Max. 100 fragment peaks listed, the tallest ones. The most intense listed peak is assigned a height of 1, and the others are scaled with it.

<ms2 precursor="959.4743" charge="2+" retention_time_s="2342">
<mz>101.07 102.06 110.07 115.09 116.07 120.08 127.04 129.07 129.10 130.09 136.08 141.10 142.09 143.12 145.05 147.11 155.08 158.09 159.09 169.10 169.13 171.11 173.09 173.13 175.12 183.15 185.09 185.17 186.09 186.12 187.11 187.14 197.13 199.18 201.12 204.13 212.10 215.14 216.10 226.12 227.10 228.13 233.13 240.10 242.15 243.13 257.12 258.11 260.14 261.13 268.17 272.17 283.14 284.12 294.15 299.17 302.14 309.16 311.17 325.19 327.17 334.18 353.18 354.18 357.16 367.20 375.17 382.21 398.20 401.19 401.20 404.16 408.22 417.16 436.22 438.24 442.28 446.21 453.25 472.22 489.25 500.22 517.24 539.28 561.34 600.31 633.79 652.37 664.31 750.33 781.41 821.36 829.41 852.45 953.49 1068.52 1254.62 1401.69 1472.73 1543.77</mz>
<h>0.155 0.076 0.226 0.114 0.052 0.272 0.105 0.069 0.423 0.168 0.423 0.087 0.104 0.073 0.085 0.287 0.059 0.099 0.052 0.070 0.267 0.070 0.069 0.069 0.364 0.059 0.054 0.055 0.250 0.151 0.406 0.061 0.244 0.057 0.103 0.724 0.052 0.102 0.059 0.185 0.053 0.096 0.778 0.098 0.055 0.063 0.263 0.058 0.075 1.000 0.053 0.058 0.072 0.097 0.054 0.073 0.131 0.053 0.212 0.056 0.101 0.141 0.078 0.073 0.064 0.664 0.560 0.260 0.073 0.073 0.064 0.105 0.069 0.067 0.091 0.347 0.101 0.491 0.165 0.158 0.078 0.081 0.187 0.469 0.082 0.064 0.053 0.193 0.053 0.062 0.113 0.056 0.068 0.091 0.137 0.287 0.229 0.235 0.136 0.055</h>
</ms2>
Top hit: M(ox)LNAAFK(cm)DTAEITAYGK
Confidence: favoured, 75%
Close rivals: other, outside chance, 25%
Neutral mass: 1916.934 Da
Interpreted peaks:
147.11 → y1
204.13 → y2
367.20 → y3
438.24 → y4
539.28 → y5
652.37 → y6
781.41 → y7
852.45 → y8
953.49 → y9
1068.52 → y10
1254.62 → y11
1401.69 → y12
1472.73 → y13
1543.77 → y14
829.41 → y15++
261.13 → b2
375.17 → b3
446.21 → b4
517.24 → b5
664.31 → b6
633.79 → b11++
129.10 → y1-H2O
130.09 → y1-NH3
186.12 → y2-H2O
187.11 → y2-NH3
197.13 → b2-CH4SO
311.17 → b3-CH4SO
357.16 → b3-H2O
382.21 → b4-CH4SO
453.25 → b5-CH4SO
500.22 → b5-NH3
600.31 → b6-CH4SO
233.13 → a2
489.25 → a5
155.08 → TA-H2O internal
158.09 → NA-CO internal
173.09 → TA internal
186.09 → NA internal
187.14 → IT-CO internal
215.14 → IT internal
228.13 → LN internal
243.13 → EI internal
257.12 → NAA internal
299.17 → LNA internal
302.14 → K(cm)D internal
334.18 → FK(cm) internal
417.16 → DTAE internal
102.06 → E immonium
120.08 → F immonium
136.08 → Y immonium

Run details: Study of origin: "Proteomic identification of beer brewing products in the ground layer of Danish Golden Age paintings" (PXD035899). enzyme=trypsin. The instrument in this experiment was Q Exactive HF; ions were fragmented by HCD.